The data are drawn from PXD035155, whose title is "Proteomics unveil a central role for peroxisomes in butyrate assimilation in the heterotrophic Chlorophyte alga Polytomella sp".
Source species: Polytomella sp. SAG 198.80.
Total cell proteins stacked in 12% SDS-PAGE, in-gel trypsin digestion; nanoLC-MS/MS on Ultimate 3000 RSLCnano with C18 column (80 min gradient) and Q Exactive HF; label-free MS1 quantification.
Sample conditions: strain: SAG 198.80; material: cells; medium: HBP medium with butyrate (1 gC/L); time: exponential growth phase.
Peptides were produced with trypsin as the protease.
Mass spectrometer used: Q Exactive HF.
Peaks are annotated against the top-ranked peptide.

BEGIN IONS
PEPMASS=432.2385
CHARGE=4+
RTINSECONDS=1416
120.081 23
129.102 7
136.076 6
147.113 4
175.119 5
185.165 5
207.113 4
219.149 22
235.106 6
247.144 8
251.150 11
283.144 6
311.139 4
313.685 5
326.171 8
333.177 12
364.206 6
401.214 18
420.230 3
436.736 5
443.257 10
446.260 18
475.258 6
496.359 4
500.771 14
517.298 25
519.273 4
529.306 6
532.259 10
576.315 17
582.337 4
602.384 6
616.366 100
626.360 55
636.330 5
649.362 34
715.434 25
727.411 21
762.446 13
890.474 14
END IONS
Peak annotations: 626.360 [y5], 120.081 [immonium F], 727.411 [y6], 401.214 [y3], 576.315 [b5], 890.474 [y7], 251.150 [b2], 326.171 [int. PVE], 136.076 [immonium Y], 364.206 [y6++], 529.306 [y4], 175.119 [y1], 436.736 [y7-H2O++], 313.685 [y5++], 519.273 [y8++]
Putative IDs:
1. LHPVEIFYTPKPER (prob. 0.99)
Share of listed intensity explained: 36%; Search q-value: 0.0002; From protein: RNA helicase (PPAR00522_LOCUS7690, A0A7S0UT96); Precursor neutral mass: 1724.925 Da; Residues whose order the peaks leave open: L1-H2, P3-E5, P12-E13
Looks chimeric with: FVVALGEK, charge 2, m/z 431.76; its peaks: 147.113 [y1], 247.144 [b2], 333.177 [y3], 446.260 [y4], 517.298 [y5], 616.366 [y6], 715.434 [y7]